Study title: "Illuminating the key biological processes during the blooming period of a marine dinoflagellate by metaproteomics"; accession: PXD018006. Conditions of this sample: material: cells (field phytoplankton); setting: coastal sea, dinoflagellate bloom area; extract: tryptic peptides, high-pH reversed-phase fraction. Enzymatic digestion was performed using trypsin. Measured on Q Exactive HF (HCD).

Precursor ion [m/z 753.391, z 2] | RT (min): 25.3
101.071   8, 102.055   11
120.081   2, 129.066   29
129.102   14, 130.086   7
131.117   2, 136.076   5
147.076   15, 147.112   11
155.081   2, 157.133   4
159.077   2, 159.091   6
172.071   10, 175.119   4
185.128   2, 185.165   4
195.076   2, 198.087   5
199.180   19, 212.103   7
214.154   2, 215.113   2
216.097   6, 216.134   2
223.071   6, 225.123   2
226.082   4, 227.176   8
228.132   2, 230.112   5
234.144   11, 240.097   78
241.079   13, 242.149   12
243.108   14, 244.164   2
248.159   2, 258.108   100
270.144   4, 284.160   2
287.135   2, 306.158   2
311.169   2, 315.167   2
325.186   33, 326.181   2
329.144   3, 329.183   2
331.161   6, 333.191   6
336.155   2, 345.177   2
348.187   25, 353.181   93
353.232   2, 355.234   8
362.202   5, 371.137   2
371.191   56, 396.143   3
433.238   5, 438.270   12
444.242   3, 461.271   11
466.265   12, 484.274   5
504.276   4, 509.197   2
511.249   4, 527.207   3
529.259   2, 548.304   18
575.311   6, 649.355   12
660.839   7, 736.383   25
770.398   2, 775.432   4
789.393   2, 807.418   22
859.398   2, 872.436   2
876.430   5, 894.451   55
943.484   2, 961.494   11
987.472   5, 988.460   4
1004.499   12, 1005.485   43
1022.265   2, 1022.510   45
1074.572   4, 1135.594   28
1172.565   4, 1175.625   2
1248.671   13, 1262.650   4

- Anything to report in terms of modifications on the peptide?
  The answer is no.

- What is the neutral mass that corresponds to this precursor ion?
  In daltons, 1504.767, from (m/z − 1.00728) × 2.

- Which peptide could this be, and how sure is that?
  EQLIQSASTSLNSK (confidence 99%)

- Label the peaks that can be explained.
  {"101.07": "imm. Q", "102.06": "a1+", "129.10": "y1-H2O+", "130.09": "y1-NH3+", "147.11": "y1+", "159.08": "internal-SA", "198.09": "internal-QS-H2O", "199.18": "internal-LI-CO", "214.15": "internal-QL-CO", "216.10": "internal-QS", "216.13": "y2-H2O+", "227.18": "internal-LI", "228.13": "internal-LN", "230.11": "a2+", "234.14": "y2+", "240.10": "b2-H2O+", "241.08": "b2-NH3+", "242.15": "internal-QL", "258.11": "b2+", "287.14": "internal-QSA", "311.17": "internal-IQS-H2O", "315.17": "internal-SLN", "329.18": "internal-IQS", "331.16": "y3-NH3+", "348.19": "y3+", "353.18": "b3-H2O+", "355.23": "internal-QLI", "371.19": "b3+", "444.24": "y4-NH3+", "461.27": "y4+", "466.27": "b4-H2O+", "484.27": "b4+", "548.30": "y5+", "649.36": "y6+", "736.38": "y7+", "770.40": "b7+", "807.42": "y8+", "894.45": "y9+", "1004.50": "y10-H2O+", "1005.49": "y10-NH3+", "1022.51": "y10+", "1135.59": "y11+", "1248.67": "y12+"}

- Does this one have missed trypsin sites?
  Zero missed sites.